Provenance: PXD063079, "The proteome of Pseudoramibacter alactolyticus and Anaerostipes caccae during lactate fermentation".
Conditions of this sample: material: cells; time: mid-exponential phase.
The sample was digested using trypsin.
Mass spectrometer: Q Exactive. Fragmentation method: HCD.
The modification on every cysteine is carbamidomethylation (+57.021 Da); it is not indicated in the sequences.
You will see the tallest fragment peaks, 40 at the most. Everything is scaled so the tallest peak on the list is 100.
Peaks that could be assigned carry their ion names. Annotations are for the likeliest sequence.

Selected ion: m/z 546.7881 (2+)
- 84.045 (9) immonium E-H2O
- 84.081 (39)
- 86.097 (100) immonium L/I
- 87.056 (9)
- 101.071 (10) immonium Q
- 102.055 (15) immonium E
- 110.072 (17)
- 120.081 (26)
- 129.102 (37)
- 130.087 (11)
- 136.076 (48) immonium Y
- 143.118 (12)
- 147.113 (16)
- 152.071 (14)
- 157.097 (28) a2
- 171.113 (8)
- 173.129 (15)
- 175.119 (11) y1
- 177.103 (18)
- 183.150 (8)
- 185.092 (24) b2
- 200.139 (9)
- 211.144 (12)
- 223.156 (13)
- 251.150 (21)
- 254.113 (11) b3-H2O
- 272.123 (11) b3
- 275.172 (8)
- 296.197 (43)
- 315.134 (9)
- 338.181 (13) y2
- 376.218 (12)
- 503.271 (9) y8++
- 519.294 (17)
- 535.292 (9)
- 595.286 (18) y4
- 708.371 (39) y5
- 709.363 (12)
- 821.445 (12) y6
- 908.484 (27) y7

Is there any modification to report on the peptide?
No, none to report.

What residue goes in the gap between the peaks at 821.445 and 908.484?
Subtraction gives 87.039, which matches the residue mass of serine (S) (87.032).

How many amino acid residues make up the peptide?
A total of 9 residues.

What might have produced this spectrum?
SPSIIQEYR [0.99]

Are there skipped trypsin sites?
No missed sites.

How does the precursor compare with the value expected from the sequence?
Calculated m/z: 546.7878; error: +0.5 ppm.

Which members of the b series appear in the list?
b2 and b3.

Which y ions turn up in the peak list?
y1, y2, y4, y5, y6, y7 and y8.